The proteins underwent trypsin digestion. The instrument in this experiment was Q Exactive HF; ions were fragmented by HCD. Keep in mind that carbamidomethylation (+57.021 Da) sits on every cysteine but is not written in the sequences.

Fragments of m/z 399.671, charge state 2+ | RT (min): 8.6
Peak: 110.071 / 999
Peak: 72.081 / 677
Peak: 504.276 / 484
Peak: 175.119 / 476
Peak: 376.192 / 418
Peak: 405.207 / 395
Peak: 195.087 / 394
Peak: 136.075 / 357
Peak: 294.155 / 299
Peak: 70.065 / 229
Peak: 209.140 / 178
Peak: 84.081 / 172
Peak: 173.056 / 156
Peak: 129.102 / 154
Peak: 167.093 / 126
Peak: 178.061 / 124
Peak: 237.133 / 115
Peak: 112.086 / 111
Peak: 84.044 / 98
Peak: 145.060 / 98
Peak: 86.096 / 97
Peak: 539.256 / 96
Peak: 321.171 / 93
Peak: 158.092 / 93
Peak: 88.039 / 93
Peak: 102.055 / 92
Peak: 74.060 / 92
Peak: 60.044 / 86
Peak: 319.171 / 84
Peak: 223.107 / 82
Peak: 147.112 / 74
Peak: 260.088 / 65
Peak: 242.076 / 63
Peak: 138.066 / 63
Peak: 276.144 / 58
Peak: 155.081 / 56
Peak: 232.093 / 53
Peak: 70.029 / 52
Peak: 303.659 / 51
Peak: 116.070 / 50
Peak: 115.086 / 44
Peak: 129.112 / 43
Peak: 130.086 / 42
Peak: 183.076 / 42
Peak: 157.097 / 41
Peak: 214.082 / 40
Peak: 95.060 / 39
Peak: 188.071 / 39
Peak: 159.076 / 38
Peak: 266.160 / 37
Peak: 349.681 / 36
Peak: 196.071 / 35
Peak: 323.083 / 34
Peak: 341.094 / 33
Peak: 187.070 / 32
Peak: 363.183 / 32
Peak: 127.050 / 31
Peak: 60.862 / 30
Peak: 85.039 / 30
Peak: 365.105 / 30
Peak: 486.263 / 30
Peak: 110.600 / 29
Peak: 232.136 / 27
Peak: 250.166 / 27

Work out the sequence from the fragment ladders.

The precursor, m/z 399.671 with charge state 2+, has neutral mass 797.327 Da.

With water plus a proton (19.018) as the starting point, the y ladder from the C-terminus reads:
y1 175.119: +156.101 = R
y2 232.136: +57.017 = G
y3 319.171: +87.035 = S
y4 376.192: +57.021 = G
y5 539.256: +163.064 = Y
Subtract the last y ion from the whole peptide (MH+): 259.08 = an unassigned stretch

Starting from a proton (1.007), the b series reads from the N-terminus:
b2 173.056: +172.049 = perhaps D + G (order unknown)
b3 260.088: +87.032 = S

Sequence with mass gaps: <gap 172.049>SYGSGR.

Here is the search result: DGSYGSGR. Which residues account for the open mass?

- DG: calculated 172.048, observed 172.049
Peptide mass: 797.330 Da (calculated).

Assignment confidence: near certain, 99%
Peak annotations:
  175.119 y1
  376.192 y4
  136.075 imm Y
  173.056 b2
  112.086 imm R-NH3
  145.060 a2
  539.256 y5
  158.092 y1-NH3
  88.039 a1
  60.044 imm S
  319.171 y3
  260.088 b3
  242.076 b3-H2O
  232.093 a3
  129.112 imm R
  232.136 y2